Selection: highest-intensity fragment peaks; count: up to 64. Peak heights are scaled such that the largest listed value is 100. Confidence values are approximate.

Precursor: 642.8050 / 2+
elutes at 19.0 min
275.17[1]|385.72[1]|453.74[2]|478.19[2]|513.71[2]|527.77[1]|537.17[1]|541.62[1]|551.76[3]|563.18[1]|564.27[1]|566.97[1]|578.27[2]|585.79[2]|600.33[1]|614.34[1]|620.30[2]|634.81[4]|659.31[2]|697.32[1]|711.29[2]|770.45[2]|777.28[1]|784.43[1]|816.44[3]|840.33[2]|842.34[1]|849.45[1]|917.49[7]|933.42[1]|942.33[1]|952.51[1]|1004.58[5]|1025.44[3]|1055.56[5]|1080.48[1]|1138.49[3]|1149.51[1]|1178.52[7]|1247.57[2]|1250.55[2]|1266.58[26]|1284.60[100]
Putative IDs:
1. DDHTELENALK	fairly high, 90%
Explained intensity: 56% | Bond coverage: 6 of 10 | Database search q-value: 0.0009 | Neutral mass: 1283.595 Da | Order not fixed by the main ion series: E5-L6, N8-L10
Ion assignments: 1284.60 precursor, 917.49 y8, 816.44 y7, 1138.49 b10, 711.29 b6, 840.33 b7, 527.77 y9²⁺

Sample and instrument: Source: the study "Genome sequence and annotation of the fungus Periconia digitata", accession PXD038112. The analysed material came from Periconia digitata. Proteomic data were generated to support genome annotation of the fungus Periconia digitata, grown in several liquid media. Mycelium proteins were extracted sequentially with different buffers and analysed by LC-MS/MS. Conditions of this sample: strain: Y3 (CNCM I-4278); material: mycelium. Protease used: trypsin. Run on timsTOF Pro.